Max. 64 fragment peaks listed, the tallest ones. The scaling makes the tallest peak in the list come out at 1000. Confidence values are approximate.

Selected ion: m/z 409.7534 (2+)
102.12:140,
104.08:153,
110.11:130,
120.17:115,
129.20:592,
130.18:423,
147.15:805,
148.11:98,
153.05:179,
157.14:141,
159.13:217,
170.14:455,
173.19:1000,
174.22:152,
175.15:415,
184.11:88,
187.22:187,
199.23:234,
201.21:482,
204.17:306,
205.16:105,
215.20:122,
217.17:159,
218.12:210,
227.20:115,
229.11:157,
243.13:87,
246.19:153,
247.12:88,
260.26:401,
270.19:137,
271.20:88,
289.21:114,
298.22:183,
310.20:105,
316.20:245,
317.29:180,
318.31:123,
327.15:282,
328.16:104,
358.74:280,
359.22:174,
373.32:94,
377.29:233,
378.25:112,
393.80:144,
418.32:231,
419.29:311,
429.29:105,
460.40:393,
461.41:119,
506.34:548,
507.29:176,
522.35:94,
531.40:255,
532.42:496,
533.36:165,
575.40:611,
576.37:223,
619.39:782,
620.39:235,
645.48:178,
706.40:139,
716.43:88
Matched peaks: 204.17 = y2 | 317.29 = y3 | 418.32 = y4 | 531.40 = y5 | 175.15 = b2 | 129.20 = y1-H2O | 157.14 = b2-H2O | 270.19 = b3-H2O | 260.26 = a3 | 147.15 = y1 or a2
Suggested sequence: SSIITLGK (99%)
Modifications: none
Molecular formula: C36H67N9O12
Calculated mass: 817.4909 Da
From protein: phenylalanine--tRNA ligase (Nmar_1489, A9A4T1)
Residues the ladder does not order: G7-K8

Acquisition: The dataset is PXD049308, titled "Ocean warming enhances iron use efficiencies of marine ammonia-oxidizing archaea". Organism of origin: Nitrosopumilus maritimus SCM1. Recorded for this sample: strain: SCM1; material: whole cells; medium: trace metal clean medium with 1 mM ammonia. Peptides were produced with trypsin as the protease. The peptides were measured on Orbitrap Fusion. The fragment scans are low resolution (about ±0.5 m/z).